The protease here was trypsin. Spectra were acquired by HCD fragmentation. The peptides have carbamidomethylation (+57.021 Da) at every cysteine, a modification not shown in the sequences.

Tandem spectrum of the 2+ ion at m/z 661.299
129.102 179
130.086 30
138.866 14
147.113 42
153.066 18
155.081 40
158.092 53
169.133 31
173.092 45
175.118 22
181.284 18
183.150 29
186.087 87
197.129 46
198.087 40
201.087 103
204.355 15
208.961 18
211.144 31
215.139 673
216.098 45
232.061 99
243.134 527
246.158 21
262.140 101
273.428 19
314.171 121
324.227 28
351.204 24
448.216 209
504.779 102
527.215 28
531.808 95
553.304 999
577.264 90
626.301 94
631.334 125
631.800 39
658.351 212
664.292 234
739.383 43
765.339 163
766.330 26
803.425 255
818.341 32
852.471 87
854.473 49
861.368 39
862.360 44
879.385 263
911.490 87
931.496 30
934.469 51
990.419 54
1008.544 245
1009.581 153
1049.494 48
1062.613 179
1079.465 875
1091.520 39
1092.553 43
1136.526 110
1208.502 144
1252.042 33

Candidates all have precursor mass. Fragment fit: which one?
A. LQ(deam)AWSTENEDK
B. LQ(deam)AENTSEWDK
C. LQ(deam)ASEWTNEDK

LQ(deam)AENTSEWDK, choice B. b and y ions matched in the spectrum: 6 for A, 11 for B and 6 for C.

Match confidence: 0.99
Peaks accounted for: 129.102 y1-H2O, 130.086 y1-NH3, 147.113 y1, 173.092 int Q(deam)A-CO, 198.087 int NT-H2O, 201.087 int Q(deam)A, 215.139 a2, 216.098 int NT, 243.134 b2, 262.140 y2, 314.171 b3, 448.216 y3, 577.264 y4, 664.292 y5, 765.339 y6, 861.368 y7-H2O, 862.360 y7-NH3, 879.385 y7, 990.419 y8-H2O, 1079.465 y9, 1208.502 y10